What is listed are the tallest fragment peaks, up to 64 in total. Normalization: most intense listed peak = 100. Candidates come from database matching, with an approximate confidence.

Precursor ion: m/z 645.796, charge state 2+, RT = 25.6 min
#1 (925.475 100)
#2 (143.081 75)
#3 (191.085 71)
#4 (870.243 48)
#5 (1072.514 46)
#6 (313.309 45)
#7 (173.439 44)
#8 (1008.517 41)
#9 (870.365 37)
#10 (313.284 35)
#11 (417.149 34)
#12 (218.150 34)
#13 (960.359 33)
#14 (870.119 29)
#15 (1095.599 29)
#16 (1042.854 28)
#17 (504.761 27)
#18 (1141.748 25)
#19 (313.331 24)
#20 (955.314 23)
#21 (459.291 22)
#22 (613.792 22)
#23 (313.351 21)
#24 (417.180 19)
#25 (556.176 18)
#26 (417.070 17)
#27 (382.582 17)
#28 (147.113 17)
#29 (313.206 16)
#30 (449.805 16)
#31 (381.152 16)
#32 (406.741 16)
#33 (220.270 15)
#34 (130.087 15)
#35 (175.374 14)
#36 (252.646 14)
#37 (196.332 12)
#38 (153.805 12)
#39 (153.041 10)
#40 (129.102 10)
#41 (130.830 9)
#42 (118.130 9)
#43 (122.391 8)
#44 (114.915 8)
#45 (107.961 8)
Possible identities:
1. SMM[Oxidation]DVDHQIAK (prob. 99%)
Chemical formula: C52H87N15O19S2
Theoretical neutral mass: 1289.5744 Da
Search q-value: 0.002
Protein match: T-complex protein 1 subunit epsilon (CCT5, P48643)
Residues: 79-89
Order not fixed by the main ion series: S1-M2, D4-H7
What each peak is:
ion	m/z
y1-H2O	129.102
y1-NH3	130.087
y1	147.113
a2	191.085
y2	218.150
DHQ internal	381.152
y4	459.291
prec-CH4SO++	613.792
y8	925.475
b8	960.359
y9-CH4SO	1008.517
y9	1072.514

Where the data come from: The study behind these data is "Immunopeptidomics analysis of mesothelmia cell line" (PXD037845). Sample: Homo sapiens. Which protease was used? None; the peptides were measured undigested. Note that the instrument was Orbitrap Fusion.